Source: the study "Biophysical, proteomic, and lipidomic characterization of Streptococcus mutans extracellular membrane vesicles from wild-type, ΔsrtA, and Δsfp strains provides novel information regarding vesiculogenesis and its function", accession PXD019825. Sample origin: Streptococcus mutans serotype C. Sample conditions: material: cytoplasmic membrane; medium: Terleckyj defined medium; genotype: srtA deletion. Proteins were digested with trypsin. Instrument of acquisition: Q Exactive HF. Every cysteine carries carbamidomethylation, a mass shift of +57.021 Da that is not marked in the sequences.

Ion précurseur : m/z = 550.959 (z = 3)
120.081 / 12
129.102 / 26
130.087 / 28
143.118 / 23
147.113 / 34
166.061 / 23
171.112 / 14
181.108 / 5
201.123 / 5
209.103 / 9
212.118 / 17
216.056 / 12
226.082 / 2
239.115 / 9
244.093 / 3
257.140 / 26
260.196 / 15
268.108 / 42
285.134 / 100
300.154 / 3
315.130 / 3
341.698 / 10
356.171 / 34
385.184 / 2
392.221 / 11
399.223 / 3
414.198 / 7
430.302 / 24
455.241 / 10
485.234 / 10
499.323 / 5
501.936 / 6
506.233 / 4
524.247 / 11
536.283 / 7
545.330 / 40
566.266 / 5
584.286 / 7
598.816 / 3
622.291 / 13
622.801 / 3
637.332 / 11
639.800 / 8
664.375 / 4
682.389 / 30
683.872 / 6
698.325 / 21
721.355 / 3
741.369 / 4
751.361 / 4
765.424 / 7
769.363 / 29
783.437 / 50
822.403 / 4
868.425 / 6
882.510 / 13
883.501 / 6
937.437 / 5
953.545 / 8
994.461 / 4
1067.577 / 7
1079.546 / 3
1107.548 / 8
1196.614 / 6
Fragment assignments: y1 +K (147.11), y2 +L (260.20), y4 +GL (430.30), y5 +N[Deamidated] (545.33), y6 +H (682.39), y6(2+) (341.70), y7 +T (783.44), y7(2+) (392.22), y8 +V (882.51), y9 +A (953.55), y10 +N (1067.58), y11 +E (1196.61), y11(2+) (598.82), y13(2+) +AV (683.87), y14(3+) +H (501.94), b2 +FH (285.13), b3 +A (356.17), b4 +V (455.24), b5 +E (584.29), b6 +N (698.33), b7 +A (769.36), b7(2+) (385.18), b8 +V (868.43), b12(2+) (639.80), y1-H2O (129.10), y1-NH3 (130.09), y7-H2O (765.42), b5-H2O (566.27), b7-H2O (751.36), a2 (257.14), a7 (741.37), int(AV-CO) (143.12), int(AV) (171.11), int(HA-CO) (181.11), int(VT) (201.12), int(HA) (209.10), int(EN-H2O) (226.08), int(TH) (239.12), int(EN) (244.09), int(AVE) (300.15), int(ENA) (315.13), int(N[Deamidated]GLL) (399.22), int(AVEN) (414.20), immonium F (120.08)
Candidates, best first:
  FHAVENAVTHN[Deamidated]GLLK - 0.99
Modified residues: deamidation on N11; Molecular formula: C74H115N21O22; Calculated monoisotopic mass: 1649.8526 Da; Share of listed intensity explained: 78%; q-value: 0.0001; Protein match: Aminopeptidase (pepC, A0AAX1K125); Protein positions: 22-36; Species: Streptococcus mutans; Order taken from the database: none